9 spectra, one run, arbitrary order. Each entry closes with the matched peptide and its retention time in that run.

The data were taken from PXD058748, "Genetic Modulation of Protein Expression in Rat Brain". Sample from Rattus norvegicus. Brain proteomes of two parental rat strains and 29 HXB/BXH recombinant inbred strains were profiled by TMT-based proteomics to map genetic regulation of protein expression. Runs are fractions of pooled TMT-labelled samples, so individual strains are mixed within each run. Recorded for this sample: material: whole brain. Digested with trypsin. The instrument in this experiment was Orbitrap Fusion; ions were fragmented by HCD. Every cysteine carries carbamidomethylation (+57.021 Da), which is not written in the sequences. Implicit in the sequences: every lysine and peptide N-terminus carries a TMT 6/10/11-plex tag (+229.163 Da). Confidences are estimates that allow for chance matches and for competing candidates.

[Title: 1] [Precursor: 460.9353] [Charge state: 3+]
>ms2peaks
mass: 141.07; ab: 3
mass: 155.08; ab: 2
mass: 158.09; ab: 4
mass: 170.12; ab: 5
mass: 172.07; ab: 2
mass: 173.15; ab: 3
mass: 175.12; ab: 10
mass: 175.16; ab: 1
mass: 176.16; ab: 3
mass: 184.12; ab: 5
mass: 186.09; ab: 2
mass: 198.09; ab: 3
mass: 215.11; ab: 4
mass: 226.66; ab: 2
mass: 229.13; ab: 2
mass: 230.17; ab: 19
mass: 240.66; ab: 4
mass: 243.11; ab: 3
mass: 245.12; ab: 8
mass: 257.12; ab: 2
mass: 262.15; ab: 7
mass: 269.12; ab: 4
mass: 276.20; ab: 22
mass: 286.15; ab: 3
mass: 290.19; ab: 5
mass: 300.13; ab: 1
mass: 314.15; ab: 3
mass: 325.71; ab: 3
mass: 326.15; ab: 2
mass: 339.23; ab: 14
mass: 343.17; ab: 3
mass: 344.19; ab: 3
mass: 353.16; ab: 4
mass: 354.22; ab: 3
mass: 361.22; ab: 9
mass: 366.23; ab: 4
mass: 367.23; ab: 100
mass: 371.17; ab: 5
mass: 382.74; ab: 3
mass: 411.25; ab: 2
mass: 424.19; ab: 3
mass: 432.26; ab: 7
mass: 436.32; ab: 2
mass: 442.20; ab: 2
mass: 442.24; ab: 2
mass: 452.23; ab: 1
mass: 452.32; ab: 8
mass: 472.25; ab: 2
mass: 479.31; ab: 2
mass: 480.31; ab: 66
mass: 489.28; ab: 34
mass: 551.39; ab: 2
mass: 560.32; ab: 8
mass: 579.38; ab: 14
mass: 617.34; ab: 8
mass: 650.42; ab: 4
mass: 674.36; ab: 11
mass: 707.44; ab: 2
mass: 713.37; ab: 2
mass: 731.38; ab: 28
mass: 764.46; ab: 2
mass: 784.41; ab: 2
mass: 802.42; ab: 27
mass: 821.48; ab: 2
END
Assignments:
| m/z | ion |
|---|---|
| 367.23 | b1 |
| 480.31 | b2 |
| 489.28 | y5 |
| 731.38 | y9 |
| 802.42 | y10 |
| 230.17 | cleaved tag |
| 579.38 | b3 |
| 339.23 | a1 |
| 674.36 | y8 |
| 175.12 | y1 |
| 361.22 | y3 |
| 617.34 | y7 |
| 245.12 | y2-NH3 |
| 560.32 | y6 |
| 452.32 | a2 |
| 432.26 | y4 |
| 262.15 | y2 |
| 290.19 | b3^2 |
| 184.12 | b1^2 |
| 158.09 | y1-NH3 |
| 240.66 | b2^2 |
| 650.42 | b4 |
| 344.19 | y3-NH3 |
| 325.71 | b4^2 |
| 243.11 | internal AGGG |
| 382.74 | b6^2 |
| 354.22 | b5^2 |
| 821.48 | b7 |
| 172.07 | internal GGG |
| 411.25 | b7^2 |
| 551.39 | a3 |
| 186.09 | internal AGG |
| 472.25 | y5-NH3 |
| 784.41 | y10-H2O |
| 707.44 | b5 |
| 713.37 | y9-H2O |
| 257.12 | internal GAGA |
| 442.24 | y11-H2O^2 |
| 764.46 | b6 |
What it could be: {"HLVAGGGAGAVSR": "99%"}
RT (min): 12.8

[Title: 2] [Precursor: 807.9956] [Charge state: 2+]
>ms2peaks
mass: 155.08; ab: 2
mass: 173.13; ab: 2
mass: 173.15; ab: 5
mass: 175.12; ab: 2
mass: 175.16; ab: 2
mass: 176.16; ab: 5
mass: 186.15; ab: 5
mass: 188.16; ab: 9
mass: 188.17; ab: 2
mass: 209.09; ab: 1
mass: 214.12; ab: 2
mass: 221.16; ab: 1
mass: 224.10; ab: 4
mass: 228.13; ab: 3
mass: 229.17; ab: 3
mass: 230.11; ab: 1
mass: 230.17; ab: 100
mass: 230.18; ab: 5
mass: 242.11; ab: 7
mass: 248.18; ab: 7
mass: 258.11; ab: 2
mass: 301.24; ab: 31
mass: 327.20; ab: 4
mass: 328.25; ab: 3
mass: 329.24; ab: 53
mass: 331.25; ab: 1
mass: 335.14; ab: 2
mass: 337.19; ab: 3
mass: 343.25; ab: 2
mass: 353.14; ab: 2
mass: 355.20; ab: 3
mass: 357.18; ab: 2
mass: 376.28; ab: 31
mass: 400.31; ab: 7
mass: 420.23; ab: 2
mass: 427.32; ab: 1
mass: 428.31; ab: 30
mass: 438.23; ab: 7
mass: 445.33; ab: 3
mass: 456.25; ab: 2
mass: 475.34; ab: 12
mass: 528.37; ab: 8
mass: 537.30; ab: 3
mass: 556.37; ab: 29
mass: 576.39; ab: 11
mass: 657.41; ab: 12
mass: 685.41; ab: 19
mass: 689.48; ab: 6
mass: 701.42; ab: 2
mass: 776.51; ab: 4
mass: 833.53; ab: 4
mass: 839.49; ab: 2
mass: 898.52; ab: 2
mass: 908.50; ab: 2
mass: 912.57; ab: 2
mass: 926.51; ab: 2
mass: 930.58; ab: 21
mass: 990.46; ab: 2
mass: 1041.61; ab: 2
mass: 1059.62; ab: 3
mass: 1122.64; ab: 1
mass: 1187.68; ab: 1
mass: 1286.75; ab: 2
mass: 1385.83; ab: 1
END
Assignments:
| m/z | ion |
|---|---|
| 230.17 | cleaved tag |
| 329.24 | b1 |
| 301.24 | a1 |
| 376.28 | y1 |
| 428.31 | b2 |
| 556.37 | b3 |
| 930.58 | y7 |
| 685.41 | b4 |
| 657.41 | a4 |
| 475.34 | y2 |
| 576.39 | y3 |
| 528.37 | a3 |
| 242.11 | internal PGS |
| 400.31 | a2 |
| 689.48 | y4 |
| 224.10 | internal PGS-H2O |
| 833.53 | y6 |
| 776.51 | y5 |
| 355.20 | internal PGSL |
| 1059.62 | y8 |
| 228.13 | internal VQ |
| 912.57 | y7-H2O |
| 1286.75 | y10 |
| 926.51 | b7 |
| 908.50 | b7-H2O |
| 258.11 | internal QE |
| 1041.61 | y8-H2O |
| 155.08 | internal PG |
| 898.52 | a7 |
| 456.25 | internal PGSLT |
| 357.18 | internal VQE |
| 839.49 | b6 |
| 230.11 | internal QE-CO |
| 1122.64 | b9-H2O |
| 1187.68 | y9 |
What it could be: {"VVQEPGSLTVK": "99%"}
RT (min): 31.7

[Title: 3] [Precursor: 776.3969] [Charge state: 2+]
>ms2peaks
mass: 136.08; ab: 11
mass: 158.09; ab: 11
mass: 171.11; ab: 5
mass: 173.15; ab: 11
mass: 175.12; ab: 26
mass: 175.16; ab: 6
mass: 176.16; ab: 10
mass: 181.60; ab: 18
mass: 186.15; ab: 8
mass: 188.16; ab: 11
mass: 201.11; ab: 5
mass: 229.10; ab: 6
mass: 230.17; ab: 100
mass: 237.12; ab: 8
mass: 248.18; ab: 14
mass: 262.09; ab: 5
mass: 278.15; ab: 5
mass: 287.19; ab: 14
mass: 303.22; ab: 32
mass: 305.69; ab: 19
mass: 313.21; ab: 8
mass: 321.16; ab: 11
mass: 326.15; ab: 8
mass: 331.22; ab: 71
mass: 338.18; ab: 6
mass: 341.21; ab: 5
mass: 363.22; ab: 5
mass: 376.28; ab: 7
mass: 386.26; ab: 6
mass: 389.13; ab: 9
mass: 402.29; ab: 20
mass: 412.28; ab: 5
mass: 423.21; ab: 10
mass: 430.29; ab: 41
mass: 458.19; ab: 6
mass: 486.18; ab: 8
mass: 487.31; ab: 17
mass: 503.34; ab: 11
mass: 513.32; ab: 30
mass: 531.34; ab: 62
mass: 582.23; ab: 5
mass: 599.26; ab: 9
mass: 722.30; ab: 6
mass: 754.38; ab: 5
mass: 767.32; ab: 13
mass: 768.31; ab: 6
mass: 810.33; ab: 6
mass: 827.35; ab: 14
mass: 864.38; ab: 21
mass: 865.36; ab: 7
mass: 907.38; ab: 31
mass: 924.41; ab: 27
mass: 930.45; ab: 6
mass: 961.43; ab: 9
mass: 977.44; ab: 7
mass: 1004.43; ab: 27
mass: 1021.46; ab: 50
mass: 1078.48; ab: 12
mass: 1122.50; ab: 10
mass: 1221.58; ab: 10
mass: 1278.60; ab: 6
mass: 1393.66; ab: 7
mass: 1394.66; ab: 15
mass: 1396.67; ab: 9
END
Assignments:
| m/z | ion |
|---|---|
| 230.17 | cleaved tag |
| 331.22 | b1 |
| 531.34 | b3 |
| 1021.46 | y8 |
| 430.29 | b2 |
| 303.22 | a1 |
| 907.38 | y7-NH3 |
| 513.32 | b3-H2O |
| 924.41 | y7 |
| 1004.43 | y8-NH3 |
| 175.12 | y1 |
| 402.29 | a2 |
| 827.35 | y6 |
| 321.16 | y2-NH3 |
| 136.08 | Imm-Y |
| 503.34 | a3 |
| 158.09 | y1-NH3 |
| 1221.58 | y10 |
| 423.21 | internal PPPM |
| 1122.50 | y9 |
| 389.13 | internal PMC |
| 599.26 | y4 |
| 326.15 | internal PPM |
| 486.18 | internal PPMC |
| 810.33 | y6-NH3 |
| 338.18 | y2 |
| 229.10 | internal PM |
| 582.23 | y4-NH3 |
| 412.28 | b2-H2O |
| 262.09 | internal CT |
| 201.11 | internal PM-CO |
What it could be: {"TVTPPPMCTYR": "99%"}
RT (min): 26.6

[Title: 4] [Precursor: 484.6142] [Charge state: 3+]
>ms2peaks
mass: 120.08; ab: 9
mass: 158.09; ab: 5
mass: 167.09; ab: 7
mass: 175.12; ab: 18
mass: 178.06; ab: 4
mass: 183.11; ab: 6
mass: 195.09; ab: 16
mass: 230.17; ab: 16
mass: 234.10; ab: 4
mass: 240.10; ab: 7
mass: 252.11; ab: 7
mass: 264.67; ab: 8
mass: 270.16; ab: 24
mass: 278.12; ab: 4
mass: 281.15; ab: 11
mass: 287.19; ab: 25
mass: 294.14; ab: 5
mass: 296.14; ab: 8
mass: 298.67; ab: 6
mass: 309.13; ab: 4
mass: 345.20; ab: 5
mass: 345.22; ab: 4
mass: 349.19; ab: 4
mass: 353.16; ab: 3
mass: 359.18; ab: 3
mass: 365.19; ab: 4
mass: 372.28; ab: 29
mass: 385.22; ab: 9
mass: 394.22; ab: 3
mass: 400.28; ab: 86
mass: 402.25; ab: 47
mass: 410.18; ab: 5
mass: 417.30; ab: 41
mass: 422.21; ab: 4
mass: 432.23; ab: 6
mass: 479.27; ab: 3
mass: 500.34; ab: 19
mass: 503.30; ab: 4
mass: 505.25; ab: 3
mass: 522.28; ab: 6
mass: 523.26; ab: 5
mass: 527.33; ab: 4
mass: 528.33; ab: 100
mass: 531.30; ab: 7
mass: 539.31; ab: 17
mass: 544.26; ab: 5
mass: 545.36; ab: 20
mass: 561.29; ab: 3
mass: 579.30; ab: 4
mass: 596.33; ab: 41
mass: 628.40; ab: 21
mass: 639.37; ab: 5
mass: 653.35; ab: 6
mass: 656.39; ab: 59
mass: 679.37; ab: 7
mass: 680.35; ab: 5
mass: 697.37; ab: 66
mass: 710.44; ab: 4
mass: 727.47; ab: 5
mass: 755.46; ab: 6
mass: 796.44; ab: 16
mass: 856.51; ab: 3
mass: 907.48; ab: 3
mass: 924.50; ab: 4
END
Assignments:
| m/z | ion |
|---|---|
| 528.33 | b3 |
| 400.28 | b2 |
| 697.37 | y7 |
| 656.39 | b4 |
| 402.25 | y4 |
| 596.33 | y6 |
| 372.28 | a2 |
| 287.19 | b1 |
| 270.16 | y5^2 |
| 628.40 | a4 |
| 500.34 | a3 |
| 175.12 | y1 |
| 539.31 | y5 |
| 230.17 | cleaved tag |
| 195.09 | internal GH |
| 796.44 | y8 |
| 385.22 | y4-NH3 |
| 296.14 | internal TGH |
| 252.11 | internal GHG |
| 167.09 | internal GH-CO |
| 679.37 | y7-H2O |
| 522.28 | y5-NH3 |
| 298.67 | y6^2 |
| 755.46 | b5 |
| 639.37 | b11^2 |
| 158.09 | y1-NH3 |
| 727.47 | a5 |
| 680.35 | y7-NH3 |
| 345.22 | y3 |
| 924.50 | y9 |
| 278.12 | internal TGH-H2O |
| 579.30 | y6-NH3 |
| 349.19 | y7^2 |
| 365.19 | internal HGGL |
| 309.13 | internal GHGG |
| 856.51 | b6 |
| 353.16 | internal TGHG |
| 907.48 | y9-NH3 |
What it could be: {"GLQQVTGHGGLR": "99%"}
RT (min): 18.4

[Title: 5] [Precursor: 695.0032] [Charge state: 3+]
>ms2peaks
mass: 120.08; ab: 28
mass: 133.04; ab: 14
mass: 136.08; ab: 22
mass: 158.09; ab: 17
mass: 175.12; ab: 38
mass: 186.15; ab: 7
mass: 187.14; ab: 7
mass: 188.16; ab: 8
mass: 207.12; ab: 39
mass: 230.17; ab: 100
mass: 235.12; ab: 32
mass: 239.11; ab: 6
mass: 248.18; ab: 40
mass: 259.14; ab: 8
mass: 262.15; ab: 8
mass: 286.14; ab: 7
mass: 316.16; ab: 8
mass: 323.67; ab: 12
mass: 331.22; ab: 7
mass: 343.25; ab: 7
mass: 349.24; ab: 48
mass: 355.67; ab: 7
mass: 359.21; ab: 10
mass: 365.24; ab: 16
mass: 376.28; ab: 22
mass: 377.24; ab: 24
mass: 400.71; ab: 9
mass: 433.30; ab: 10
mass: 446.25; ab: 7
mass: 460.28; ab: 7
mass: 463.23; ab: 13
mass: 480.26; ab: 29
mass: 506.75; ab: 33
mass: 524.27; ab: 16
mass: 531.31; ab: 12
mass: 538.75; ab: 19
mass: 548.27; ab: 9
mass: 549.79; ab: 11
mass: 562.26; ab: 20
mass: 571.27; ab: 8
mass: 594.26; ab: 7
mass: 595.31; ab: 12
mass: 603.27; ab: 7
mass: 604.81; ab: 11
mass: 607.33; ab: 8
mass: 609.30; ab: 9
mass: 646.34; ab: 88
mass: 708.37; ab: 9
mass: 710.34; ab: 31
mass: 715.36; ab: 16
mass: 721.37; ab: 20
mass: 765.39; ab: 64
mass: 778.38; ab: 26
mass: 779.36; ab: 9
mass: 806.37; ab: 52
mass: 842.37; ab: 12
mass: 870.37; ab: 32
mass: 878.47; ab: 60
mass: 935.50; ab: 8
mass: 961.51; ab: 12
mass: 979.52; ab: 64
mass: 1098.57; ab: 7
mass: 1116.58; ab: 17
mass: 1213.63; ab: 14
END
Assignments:
| m/z | ion |
|---|---|
| 230.17 | cleaved tag |
| 646.34 | b4-CH4SO |
| 765.39 | y7 |
| 979.52 | y9 |
| 878.47 | y8 |
| 806.37 | b5-CH4SO |
| 349.24 | a1 |
| 207.12 | internal PH-CO |
| 175.12 | y1 |
| 870.37 | b5 |
| 235.12 | internal PH |
| 710.34 | b4 |
| 480.26 | y4 |
| 120.08 | Imm-F |
| 377.24 | b1 |
| 158.09 | y1-NH3 |
| 1116.58 | y10 |
| 524.27 | b2 |
| 1213.63 | y11 |
| 133.04 | Imm-C(cam) |
| 463.23 | y4-NH3 |
| 595.31 | b3 |
| 961.51 | y9-H2O |
| 531.31 | b3-CH4SO |
| 842.37 | a5 |
| 549.79 | y10-H2O^2 |
| 708.37 | y6 |
| 609.30 | y5 |
| 259.14 | y2-NH3 |
| 316.16 | y3-NH3 |
| 460.28 | b2-CH4SO |
| 594.26 | b8-H2O^2 |
| 286.14 | internal GVE |
| 603.27 | b8^2 |
| 1098.57 | y10-H2O |
| 239.11 | internal HT |
What it could be: {"FM[Oxidation]ADCPHTIGVEFGTR": "99%"}
RT (min): 35.3

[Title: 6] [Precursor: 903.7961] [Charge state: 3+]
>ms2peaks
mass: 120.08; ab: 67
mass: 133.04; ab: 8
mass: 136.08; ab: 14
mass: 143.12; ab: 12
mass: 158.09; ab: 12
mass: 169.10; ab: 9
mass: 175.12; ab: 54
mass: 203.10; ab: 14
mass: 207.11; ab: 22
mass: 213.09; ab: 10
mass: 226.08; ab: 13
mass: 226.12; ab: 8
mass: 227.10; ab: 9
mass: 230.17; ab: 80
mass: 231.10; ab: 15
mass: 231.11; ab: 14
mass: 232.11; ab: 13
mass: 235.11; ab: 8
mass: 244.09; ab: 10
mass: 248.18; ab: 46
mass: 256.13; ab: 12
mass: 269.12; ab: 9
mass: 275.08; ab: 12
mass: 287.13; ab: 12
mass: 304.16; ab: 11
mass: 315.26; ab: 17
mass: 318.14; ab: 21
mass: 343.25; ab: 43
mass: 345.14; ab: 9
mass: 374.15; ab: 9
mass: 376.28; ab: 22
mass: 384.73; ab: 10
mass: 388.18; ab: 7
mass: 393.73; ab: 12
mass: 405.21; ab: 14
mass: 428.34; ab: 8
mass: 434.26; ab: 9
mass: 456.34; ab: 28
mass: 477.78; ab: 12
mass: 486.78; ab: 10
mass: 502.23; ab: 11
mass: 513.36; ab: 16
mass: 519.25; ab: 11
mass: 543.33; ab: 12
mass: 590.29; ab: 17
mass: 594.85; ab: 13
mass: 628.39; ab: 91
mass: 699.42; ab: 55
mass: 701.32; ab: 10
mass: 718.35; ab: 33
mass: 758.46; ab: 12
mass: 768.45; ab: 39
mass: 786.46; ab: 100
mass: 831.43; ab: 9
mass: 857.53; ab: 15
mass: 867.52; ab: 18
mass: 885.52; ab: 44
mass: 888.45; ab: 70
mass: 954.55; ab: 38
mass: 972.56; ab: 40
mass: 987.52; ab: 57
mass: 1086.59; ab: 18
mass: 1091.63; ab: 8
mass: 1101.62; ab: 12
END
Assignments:
| m/z | ion |
|---|---|
| 786.46 | b6 |
| 628.39 | b4 |
| 230.17 | cleaved tag |
| 888.45 | y8 |
| 120.08 | Imm-F |
| 987.52 | y9 |
| 699.42 | b5 |
| 175.12 | y1 |
| 885.52 | b7 |
| 343.25 | b1 |
| 972.56 | b8 |
| 768.45 | b6-H2O |
| 954.55 | b8-H2O |
| 718.35 | y6 |
| 456.34 | b2 |
| 207.11 | internal SF-CO |
| 1086.59 | y10 |
| 867.52 | b7-H2O |
| 590.29 | y5 |
| 315.26 | a1 |
| 513.36 | b3 |
| 857.53 | a7 |
| 231.10 | internal TE |
| 405.21 | y3 |
| 203.10 | internal TE-CO |
| 226.08 | internal EN-H2O |
| 275.08 | internal NC |
| 1101.62 | b9-H2O |
| 758.46 | a6 |
| 158.09 | y1-NH3 |
| 287.13 | y2-NH3 |
| 519.25 | y4 |
| 502.23 | y4-NH3 |
| 304.16 | y2 |
| 213.09 | internal TE-H2O |
| 244.09 | internal EN |
| 701.32 | y6-NH3 |
| 345.14 | internal TEN |
| 831.43 | y7 |
| 374.15 | internal NCV |
| 235.11 | internal SF |
| 133.04 | Imm-C(cam) |
| 428.34 | a2 |
| 388.18 | y3-NH3 |
What it could be: {"LLGDASVSFTENCVVGIQANTER": "99%"}
RT (min): 53.3

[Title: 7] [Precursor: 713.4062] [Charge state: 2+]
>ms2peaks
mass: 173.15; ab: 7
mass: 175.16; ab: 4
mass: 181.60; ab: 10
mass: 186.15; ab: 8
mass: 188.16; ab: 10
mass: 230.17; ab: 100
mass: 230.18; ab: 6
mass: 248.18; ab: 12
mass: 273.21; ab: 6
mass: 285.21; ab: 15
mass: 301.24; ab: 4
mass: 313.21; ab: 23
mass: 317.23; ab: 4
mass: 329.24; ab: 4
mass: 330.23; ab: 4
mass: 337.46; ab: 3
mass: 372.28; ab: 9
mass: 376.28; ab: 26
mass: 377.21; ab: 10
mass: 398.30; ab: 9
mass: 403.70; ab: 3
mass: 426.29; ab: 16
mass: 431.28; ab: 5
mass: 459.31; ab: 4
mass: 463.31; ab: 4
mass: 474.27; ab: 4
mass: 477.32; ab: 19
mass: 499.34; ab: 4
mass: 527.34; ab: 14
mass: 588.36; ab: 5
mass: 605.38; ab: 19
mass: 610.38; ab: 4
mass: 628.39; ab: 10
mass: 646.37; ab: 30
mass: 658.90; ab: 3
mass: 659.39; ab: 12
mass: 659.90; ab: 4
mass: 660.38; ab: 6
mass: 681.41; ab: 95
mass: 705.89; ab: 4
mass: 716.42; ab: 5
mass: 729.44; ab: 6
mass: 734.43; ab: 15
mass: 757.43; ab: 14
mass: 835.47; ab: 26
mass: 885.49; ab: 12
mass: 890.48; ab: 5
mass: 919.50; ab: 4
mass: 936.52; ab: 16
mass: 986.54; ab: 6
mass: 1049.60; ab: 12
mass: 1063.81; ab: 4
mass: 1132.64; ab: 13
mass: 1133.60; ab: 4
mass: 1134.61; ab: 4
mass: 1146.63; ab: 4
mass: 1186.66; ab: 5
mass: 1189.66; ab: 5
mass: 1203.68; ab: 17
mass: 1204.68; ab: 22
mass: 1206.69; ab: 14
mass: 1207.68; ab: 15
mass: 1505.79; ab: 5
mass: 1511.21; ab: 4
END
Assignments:
| m/z | ion |
|---|---|
| 230.17 | cleaved tag |
| 681.41 | parent-CH4SO^2 |
| 376.28 | y1 |
| 835.47 | y5 |
| 477.32 | y2 |
| 605.38 | y3 |
| 936.52 | y6 |
| 426.29 | b2-CH4SO |
| 734.43 | y4 |
| 757.43 | b5-CH4SO |
| 527.34 | b3-CH4SO |
| 885.49 | b6-CH4SO |
| 1049.60 | y7 |
| 628.39 | b4-CH4SO |
| 377.21 | b1 |
| 986.54 | b7-CH4SO |
| 716.42 | y4-H2O |
| 588.36 | y3-NH3 |
| 459.31 | y2-H2O |
| 919.50 | y6-NH3 |
What it could be: {"M[Oxidation]LTTEQTK": "99%"}
RT (min): 17.5

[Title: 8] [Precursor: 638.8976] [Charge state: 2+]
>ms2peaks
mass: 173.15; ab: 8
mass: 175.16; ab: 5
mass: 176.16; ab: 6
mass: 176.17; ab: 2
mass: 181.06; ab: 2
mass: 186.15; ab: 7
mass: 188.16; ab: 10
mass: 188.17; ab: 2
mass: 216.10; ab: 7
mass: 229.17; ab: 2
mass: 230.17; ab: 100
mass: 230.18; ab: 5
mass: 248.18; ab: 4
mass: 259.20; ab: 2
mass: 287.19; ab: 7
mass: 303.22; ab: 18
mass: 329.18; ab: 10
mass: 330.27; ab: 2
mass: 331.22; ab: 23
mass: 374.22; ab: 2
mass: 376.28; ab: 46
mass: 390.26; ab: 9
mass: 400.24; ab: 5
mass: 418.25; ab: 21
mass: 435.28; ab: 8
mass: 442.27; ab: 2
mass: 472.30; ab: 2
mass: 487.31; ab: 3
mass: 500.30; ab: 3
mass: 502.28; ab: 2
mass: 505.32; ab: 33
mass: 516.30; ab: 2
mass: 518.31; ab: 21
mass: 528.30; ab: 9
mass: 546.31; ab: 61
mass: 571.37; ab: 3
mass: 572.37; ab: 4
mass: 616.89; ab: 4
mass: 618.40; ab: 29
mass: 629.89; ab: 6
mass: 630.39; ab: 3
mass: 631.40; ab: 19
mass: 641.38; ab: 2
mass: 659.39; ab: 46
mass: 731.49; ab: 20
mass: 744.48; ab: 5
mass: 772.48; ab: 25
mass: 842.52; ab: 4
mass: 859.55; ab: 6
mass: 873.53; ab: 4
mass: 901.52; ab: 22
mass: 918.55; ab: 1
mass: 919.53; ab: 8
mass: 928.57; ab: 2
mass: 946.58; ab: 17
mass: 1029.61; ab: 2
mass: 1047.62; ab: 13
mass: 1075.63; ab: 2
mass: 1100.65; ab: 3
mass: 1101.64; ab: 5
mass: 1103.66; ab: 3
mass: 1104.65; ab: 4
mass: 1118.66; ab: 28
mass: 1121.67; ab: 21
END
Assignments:
| m/z | ion |
|---|---|
| 230.17 | cleaved tag |
| 546.31 | b3 |
| 376.28 | y1 |
| 659.39 | b4 |
| 505.32 | y2 |
| 618.40 | y3 |
| 772.48 | b5 |
| 331.22 | b1 |
| 901.52 | b6 |
| 418.25 | b2 |
| 518.31 | a3 |
| 731.49 | y4 |
| 631.40 | a4 |
| 303.22 | a1 |
| 946.58 | y6 |
| 329.18 | internal SQL |
| 528.30 | b3-H2O |
| 390.26 | a2 |
| 216.10 | internal SQ |
| 629.89 | parent-H2O^2 |
| 859.55 | y5 |
| 744.48 | a5 |
| 400.24 | b2-H2O |
| 842.52 | y5-NH3 |
| 873.53 | a6 |
| 487.31 | y2-H2O |
| 630.39 | parent-NH3^2 |
| 641.38 | b4-H2O |
| 442.27 | internal SQLL |
| 928.57 | y6-H2O |
What it could be: {"TSQLLEK": "99%"}
RT (min): 26.5

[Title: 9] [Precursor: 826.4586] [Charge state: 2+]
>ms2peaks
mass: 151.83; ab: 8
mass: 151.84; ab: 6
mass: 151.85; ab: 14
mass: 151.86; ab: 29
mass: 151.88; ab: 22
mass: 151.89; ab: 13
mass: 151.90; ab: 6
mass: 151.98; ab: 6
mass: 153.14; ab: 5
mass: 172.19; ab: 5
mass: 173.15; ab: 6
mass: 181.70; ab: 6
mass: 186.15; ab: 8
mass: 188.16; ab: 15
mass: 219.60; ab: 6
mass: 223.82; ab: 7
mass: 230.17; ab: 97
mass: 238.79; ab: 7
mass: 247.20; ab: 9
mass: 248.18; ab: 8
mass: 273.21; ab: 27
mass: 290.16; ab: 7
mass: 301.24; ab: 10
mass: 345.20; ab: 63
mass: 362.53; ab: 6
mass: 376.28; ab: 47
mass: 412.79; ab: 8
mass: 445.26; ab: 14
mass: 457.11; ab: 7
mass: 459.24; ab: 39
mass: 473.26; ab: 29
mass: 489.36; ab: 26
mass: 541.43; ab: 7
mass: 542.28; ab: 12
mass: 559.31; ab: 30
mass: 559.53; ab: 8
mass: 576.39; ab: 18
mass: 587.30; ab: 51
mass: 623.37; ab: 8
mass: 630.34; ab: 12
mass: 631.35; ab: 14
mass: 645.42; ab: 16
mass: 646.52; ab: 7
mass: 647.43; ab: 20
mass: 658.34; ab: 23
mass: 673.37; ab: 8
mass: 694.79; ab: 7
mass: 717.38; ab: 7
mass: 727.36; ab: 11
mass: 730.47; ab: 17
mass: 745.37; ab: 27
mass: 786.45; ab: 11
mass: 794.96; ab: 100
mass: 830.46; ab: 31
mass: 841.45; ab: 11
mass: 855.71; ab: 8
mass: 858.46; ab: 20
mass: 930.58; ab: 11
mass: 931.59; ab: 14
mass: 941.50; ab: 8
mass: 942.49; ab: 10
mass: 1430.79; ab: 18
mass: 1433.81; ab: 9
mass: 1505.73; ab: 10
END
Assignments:
| m/z | ion |
|---|---|
| 230.17 | cleaved tag |
| 345.20 | b1 |
| 587.30 | b3 |
| 376.28 | y1 |
| 830.46 | a6 |
| 559.31 | a3 |
| 473.26 | b2 |
| 745.37 | b5 |
| 489.36 | y2 |
| 658.34 | b4 |
| 647.43 | y4 |
| 858.46 | b6 |
| 576.39 | y3 |
| 730.47 | y5-CH4SO |
| 445.26 | a2 |
| 630.34 | a4 |
| 727.36 | b5-H2O |
| 930.58 | y7-CH4SO |
| 942.49 | b7-CH4SO+i |
| 941.50 | b7-CH4SO |
| 717.38 | a5 |
What it could be: {"DQNASIM[Oxidation]ASLK": "99%"}
RT (min): 25.8